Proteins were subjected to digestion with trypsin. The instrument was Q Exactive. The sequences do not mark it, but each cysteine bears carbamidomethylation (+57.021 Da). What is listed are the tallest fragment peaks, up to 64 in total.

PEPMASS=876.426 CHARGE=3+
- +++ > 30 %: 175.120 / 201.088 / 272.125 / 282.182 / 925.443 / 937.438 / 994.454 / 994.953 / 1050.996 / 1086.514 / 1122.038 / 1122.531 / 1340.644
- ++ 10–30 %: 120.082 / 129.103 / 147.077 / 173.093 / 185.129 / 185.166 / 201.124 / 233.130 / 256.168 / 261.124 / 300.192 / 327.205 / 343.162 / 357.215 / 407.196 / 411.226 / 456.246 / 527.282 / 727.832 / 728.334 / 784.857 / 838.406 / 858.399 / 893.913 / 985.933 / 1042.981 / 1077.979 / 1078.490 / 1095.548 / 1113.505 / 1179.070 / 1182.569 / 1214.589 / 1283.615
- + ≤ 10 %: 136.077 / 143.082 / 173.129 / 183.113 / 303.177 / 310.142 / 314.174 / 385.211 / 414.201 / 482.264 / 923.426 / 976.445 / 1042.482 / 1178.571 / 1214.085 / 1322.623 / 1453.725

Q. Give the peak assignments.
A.
ion	m/z
immonium F	120.082
immonium Y	136.077
internal AA	143.082
a2	173.093
y1	175.120
internal AL	185.129
b2	201.088
internal ALA	256.168
b3	272.125
internal EAL	314.174
internal ALAA	327.205
a4	357.215
b4	385.211
b5	456.246
b6	527.282
y13++	727.832
y13++ M+1	728.334
y14++	784.857
y15++	858.399
y16++	893.913
y8	923.426
y17++	937.438
y18-NH3++	985.933
y18++	994.454
y18++ M+1	994.953
y19-NH3++	1042.482
y19-NH3++ M+1	1042.981
y19++	1050.996
y20++	1086.514
y21-NH3++	1113.505
y21++	1122.038
y21++ M+1	1122.531
y22++	1178.571
y22++ M+1	1179.070
y23++	1214.085
y23++ M+1	1214.589

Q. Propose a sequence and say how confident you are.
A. AEALAALNSAFNSSSNRPAYSSQDR - 99%

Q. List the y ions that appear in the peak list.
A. y1, y8, y13, y14, y15, y16, y17, y18, y19, y20, y21, y22 and y23.